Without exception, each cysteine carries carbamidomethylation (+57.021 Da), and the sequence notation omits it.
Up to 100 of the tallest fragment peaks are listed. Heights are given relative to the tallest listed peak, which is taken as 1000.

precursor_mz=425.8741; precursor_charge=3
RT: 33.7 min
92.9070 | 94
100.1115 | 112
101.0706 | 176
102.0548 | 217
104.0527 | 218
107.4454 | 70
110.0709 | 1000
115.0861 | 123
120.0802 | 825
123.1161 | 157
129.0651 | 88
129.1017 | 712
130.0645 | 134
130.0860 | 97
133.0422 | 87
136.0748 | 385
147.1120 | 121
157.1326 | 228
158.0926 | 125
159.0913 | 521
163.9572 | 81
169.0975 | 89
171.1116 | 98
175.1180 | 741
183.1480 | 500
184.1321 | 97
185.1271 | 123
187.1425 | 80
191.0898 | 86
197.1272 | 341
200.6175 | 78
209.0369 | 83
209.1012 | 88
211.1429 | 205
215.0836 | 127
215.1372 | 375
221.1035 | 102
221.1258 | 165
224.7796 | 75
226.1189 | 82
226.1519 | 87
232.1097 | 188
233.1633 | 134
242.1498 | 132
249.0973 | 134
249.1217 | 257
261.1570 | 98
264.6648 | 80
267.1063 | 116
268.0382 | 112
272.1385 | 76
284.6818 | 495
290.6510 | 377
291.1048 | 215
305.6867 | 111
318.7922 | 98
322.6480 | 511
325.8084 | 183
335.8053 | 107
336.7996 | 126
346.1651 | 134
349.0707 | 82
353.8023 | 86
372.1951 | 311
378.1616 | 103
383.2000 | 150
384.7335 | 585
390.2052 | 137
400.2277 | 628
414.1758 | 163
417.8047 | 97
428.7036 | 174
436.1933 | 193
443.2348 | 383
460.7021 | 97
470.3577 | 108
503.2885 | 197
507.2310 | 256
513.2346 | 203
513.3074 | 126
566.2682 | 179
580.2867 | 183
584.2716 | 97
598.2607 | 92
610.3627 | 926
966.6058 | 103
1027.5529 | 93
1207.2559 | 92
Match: ELIFEHAGGM[+15.9949]R
Confidence: 99%
Mods: oxidation on M10
Molecular formula: C55H86N16O17S
Monoisotopic mass: 1274.6078 Da
Mass error: -5.7 ppm
Cleavages seen: 5 of 10
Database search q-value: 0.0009
Protein: NADH-quinone oxidoreductase subunit F (nuoF, A0A0K2G7R9)
Location: 267-277
Order not shown by the fragments: E1-I3, F4-E5, G8-M10
Marked peaks:
| m/z | ion |
|---|---|
| 102.0548 | a1 |
| 104.0527 | immonium M |
| 110.0709 | immonium H |
| 120.0802 | immonium F |
| 158.0926 | y1-17 |
| 175.1180 | y1 |
| 215.1372 | a2 |
| 290.6510 | y6-64^2 |
| 322.6480 | y6^2 |
| 372.1951 | y4-64 |
| 378.1616 | y7-18^2 |
| 414.1758 | FEH internal |
| 428.7036 | y8-64^2 |
| 436.1933 | y4 |
| 443.2348 | y5-64 |
| 460.7021 | y8^2 |
| 507.2310 | y5 |
| 580.2867 | y6-64 |

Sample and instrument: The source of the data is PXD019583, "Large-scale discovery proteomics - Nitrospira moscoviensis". Species sampled: Nitrospira moscoviensis. Sample details: run type: fraction series; strain: M-1; genome: NZ_CP011801.1; material: cells; medium: NOB mineral salts medium with nitrite; setting: membrane bioreactor, steady state; extract: soluble protein fraction, high pH reversed-phase fractionated; fraction: high pH fraction 4. Proteolysis was carried out with trypsin. Acquired on Q Exactive.